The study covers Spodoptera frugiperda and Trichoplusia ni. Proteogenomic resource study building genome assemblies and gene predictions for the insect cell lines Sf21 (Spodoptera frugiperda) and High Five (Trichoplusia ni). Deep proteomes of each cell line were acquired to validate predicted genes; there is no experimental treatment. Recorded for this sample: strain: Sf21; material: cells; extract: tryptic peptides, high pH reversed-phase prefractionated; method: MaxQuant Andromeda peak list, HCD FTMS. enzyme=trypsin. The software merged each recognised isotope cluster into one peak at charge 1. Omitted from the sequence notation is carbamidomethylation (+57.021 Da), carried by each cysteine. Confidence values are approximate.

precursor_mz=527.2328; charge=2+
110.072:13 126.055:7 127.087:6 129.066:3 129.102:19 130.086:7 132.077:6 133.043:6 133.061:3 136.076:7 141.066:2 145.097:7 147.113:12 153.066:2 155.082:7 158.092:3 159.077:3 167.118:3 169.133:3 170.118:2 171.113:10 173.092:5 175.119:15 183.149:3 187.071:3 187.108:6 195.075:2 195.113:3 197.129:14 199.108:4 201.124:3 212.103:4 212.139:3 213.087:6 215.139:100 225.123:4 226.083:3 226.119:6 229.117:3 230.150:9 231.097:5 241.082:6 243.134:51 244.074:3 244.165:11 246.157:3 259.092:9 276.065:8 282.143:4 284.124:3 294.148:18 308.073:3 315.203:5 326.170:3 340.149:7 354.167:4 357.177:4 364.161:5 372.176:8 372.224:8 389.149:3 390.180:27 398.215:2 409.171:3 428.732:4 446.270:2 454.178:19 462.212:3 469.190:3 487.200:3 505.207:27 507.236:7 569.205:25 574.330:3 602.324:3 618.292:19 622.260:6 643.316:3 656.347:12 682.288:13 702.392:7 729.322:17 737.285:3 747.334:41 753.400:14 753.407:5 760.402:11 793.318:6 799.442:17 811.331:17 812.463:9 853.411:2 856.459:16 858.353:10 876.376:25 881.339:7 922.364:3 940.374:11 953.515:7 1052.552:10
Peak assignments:
- y1-H2O, 129.102
- y1-NH3, 130.086
- imm C(cam), 133.043
- y1, 147.113
- a2, 215.139
- b2-H2O, 225.123
- y2-CH4SO, 230.150
- b2, 243.134
- y2, 294.148
- b3-H2O, 354.167
- b3, 372.176
- internal-IDC, 389.149
- y3-CH4SO, 390.180
- y3, 454.178
- internal-EEID, 487.200
- y4-CH4SO, 505.207
- y4, 569.205
- y5-CH4SO, 618.292
- y5, 682.288
- y6-CH4SO, 747.334
- y6-H2O, 793.318
- y6, 811.331
- y7-CH4SO, 876.376
- y7-H2O, 922.364
- y7, 940.374
Proposed sequence: IEEIDCM[Oxidation]K
Confidence in the match: 99%
Alternatives: none
Molecular formula: C42H72N10O17S2 | Calculated mass: 1052.4518 Da | Bond coverage: 7 of 7 | Measured neutral mass: 1052.451 Da